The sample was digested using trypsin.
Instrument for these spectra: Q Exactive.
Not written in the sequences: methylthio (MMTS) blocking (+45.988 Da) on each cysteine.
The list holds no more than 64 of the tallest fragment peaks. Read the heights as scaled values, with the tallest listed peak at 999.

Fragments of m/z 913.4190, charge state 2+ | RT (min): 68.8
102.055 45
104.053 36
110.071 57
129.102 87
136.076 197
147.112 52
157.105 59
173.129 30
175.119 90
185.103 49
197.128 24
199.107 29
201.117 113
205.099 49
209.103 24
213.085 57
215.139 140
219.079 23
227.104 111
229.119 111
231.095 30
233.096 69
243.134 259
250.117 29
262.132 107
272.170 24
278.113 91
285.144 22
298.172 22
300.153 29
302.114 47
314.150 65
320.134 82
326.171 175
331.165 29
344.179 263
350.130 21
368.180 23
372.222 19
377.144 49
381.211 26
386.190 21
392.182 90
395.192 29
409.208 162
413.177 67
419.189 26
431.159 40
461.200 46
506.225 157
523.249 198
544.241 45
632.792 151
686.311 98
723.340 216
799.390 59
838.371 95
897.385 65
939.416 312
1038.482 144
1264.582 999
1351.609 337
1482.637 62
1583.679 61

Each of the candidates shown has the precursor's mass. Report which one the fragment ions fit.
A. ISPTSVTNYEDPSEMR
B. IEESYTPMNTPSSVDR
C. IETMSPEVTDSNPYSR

Final answer: C, IETMSPEVTDSNPYSR. The b and y ion matches total 2 for A, 3 for B and 12 for C.

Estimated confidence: 0.99
Assignments: 1264.582: y11, 1351.609: y12, 939.416: y8, 344.179: b3, 243.134: b2, 723.340: y6, 136.076: imm(Y), 326.171: b3-H2O, 632.792: y11++, 1038.482: y9, 215.139: a2, 227.104: int(PE), 229.119: int(EV), 838.371: y7, 175.119: y1, 233.096: int(TM), 1482.637: y13, 1583.679: y14, 213.085: int(ET-H2O), 205.099: int(TM-CO), 461.200: y8-H2O++, 544.241: b5-H2O, 102.055: imm(E), 104.053: imm(M), 231.095: int(ET), 199.107: int(PE-CO), 219.079: int(MS)